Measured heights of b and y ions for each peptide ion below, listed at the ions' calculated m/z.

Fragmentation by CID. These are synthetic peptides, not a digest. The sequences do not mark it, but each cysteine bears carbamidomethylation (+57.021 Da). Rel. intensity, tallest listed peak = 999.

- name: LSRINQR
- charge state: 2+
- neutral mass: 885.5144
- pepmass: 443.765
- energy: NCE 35
| mass | Int. | Ion |
| ---: | ---: | ---: |
| 530.305 | 999 | y4 |
| 417.220 | 707 | y3 |
| 175.119 | 658 | y1 |
| 712.410 | 634 | b6 |
| 357.224 | 536 | b3 |
| 584.352 | 366 | b5 |
| 387.222 | 292 | y6²⁺ |
| 343.706 | 268 | y5²⁺ |
| 303.178 | 219 | y2 |
| 201.123 | 171 | b2 |
| 470.309 | 146 | b4 |
| 292.679 | 24 | b5²⁺ |

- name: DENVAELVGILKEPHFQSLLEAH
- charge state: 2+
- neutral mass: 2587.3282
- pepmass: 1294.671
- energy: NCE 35
| mass | Int. | Ion |
| ---: | ---: | ---: |
| 1178.595 | 999 | y10 |
| 1217.137 | 609 | b22²⁺ |
| 1410.747 | 579 | b13 |
| 1548.817 | 569 | y13 |
| 1718.922 | 569 | y15 |
| 1181.618 | 480 | b21²⁺ |
| 1435.733 | 400 | y12 |
| 1237.158 | 360 | y22²⁺ |
| 1040.526 | 320 | b10 |
| 927.442 | 270 | b9 |
| 870.420 | 190 | b8 |
| 771.352 | 180 | b7 |
| 1153.610 | 180 | b11 |
| 1172.637 | 180 | y21²⁺ |
| 754.404 | 170 | b14²⁺ |
| 1081.542 | 170 | y9 |
| 1817.991 | 160 | y16 |
| 1307.638 | 140 | y11 |
| 944.484 | 130 | y8 |
| 966.041 | 110 | y17²⁺ |
| 1661.901 | 110 | y14 |
| 909.499 | 90 | y16²⁺ |
| 1060.555 | 90 | b19²⁺ |
| 1644.859 | 90 | b15 |
| 1791.928 | 90 | b16 |
| 669.357 | 80 | y6 |
| 1117.097 | 80 | b20²⁺ |
| 1066.081 | 70 | y19²⁺ |
| 1919.986 | 70 | b17 |
| 641.356 | 60 | b12²⁺ |
| 658.268 | 60 | b6 |
| 1281.705 | 60 | b12 |
| 797.415 | 50 | y7 |
| 960.497 | 50 | b17²⁺ |
| 1004.013 | 50 | b18²⁺ |
| 1030.562 | 50 | y18²⁺ |
| 1115.615 | 50 | y20²⁺ |
| 1931.075 | 50 | y17 |
| 469.241 | 40 | y4 |
| 458.188 | 30 | b4 |
| 582.325 | 30 | y5 |
| 529.225 | 20 | b5 |
| 718.370 | 20 | y12²⁺ |
| 822.933 | 20 | b15²⁺ |
| 859.965 | 20 | y15²⁺ |
| 896.467 | 20 | b16²⁺ |
| 1507.800 | 20 | b14 |

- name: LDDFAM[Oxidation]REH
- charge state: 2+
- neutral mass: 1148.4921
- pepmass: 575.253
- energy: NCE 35
| mass | Int. | Ion |
| ---: | ---: | ---: |
| 461.198 | 999 | y7²⁺ |
| 994.430 | 340 | b8 |
| 403.684 | 330 | y6²⁺ |
| 659.293 | 260 | y5 |
| 518.711 | 200 | y8²⁺ |
| 344.145 | 170 | b3 |
| 588.256 | 130 | y4 |
| 441.220 | 120 | y3 |
| 806.361 | 120 | y6 |
| 921.388 | 80 | y7 |
| 229.118 | 40 | b2 |
| 330.150 | 40 | y5²⁺ |
| 562.251 | 40 | b5 |
| 865.387 | 40 | b7 |
| 285.119 | 20 | y2 |
| 433.197 | 20 | b7²⁺ |
| 497.719 | 20 | b8²⁺ |
| 709.286 | 20 | b6 |
| 1036.415 | 20 | y8 |

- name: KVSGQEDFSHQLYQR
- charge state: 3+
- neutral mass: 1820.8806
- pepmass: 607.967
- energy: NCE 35
| mass | Int. | Ion |
| ---: | ---: | ---: |
| 797.866 | 999 | y13²⁺ |
| 847.400 | 623 | y14²⁺ |
| 707.383 | 322 | y5 |
| 579.325 | 269 | y4 |
| 539.775 | 226 | y8²⁺ |
| 466.241 | 204 | y3 |
| 744.352 | 204 | b7 |
| 422.725 | 129 | y6²⁺ |
| 622.289 | 118 | b11²⁺ |
| 754.350 | 97 | y12²⁺ |
| 844.442 | 97 | y6 |
| 597.289 | 75 | y9²⁺ |
| 558.259 | 64 | b10²⁺ |
| 931.474 | 64 | y7 |
| 978.453 | 64 | b9 |
| 661.810 | 54 | y10²⁺ |
| 678.831 | 54 | b12²⁺ |
| 824.392 | 54 | b14²⁺ |
| 1078.543 | 43 | y8 |
| 303.178 | 32 | y2 |
| 629.325 | 32 | b6 |
| 891.421 | 32 | b8 |
| 1115.512 | 32 | b10 |
| 228.171 | 21 | b2 |
| 500.283 | 21 | b5 |
| 760.362 | 21 | b13²⁺ |
| 1193.570 | 21 | y9 |
| 354.195 | 11 | y5²⁺ |
| 372.224 | 11 | b4 |
| 725.839 | 11 | y11²⁺ |

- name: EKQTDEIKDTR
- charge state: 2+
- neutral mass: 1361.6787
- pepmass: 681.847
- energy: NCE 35
| mass | Int. | Ion |
| ---: | ---: | ---: |
| 276.167 | 999 | y2 |
| 1087.527 | 910 | b9 |
| 761.415 | 289 | y6 |
| 977.490 | 222 | y8 |
| 544.267 | 155 | b9²⁺ |
| 1105.548 | 155 | y9 |
| 602.278 | 133 | b5 |
| 617.325 | 133 | y10²⁺ |
| 632.373 | 133 | y5 |
| 519.289 | 111 | y4 |
| 876.442 | 111 | y7 |
| 553.278 | 89 | y9²⁺ |
| 386.203 | 67 | b3 |
| 391.194 | 67 | y3 |
| 972.500 | 67 | b8 |
| 258.145 | 44 | b2 |
| 844.405 | 44 | b7 |
| 1188.574 | 22 | b10 |